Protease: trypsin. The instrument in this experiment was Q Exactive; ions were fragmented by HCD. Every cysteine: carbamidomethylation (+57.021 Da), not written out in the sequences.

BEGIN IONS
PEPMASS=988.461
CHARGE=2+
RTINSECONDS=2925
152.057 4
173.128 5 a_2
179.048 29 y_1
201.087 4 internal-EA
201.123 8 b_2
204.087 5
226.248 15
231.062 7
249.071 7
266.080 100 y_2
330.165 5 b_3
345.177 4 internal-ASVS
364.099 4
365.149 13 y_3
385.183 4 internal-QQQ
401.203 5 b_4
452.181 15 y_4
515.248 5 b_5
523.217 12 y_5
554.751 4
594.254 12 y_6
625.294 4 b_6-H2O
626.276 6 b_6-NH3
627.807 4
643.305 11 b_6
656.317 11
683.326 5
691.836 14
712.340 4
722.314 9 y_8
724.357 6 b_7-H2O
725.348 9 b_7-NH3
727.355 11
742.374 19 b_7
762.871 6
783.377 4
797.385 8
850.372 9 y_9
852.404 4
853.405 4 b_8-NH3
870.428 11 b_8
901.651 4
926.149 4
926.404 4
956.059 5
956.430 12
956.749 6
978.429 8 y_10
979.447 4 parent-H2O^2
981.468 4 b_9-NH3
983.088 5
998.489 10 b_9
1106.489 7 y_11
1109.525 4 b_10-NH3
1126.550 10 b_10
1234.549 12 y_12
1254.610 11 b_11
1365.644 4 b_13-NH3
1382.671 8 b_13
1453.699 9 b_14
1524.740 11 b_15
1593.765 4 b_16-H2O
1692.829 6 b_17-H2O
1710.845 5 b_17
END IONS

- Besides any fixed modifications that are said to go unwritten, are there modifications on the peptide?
  None.

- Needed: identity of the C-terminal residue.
  C = cysteine.

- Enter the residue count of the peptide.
  Residue count: 19.

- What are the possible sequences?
  SLEANQVQQQQGAAASVSC - high, 99%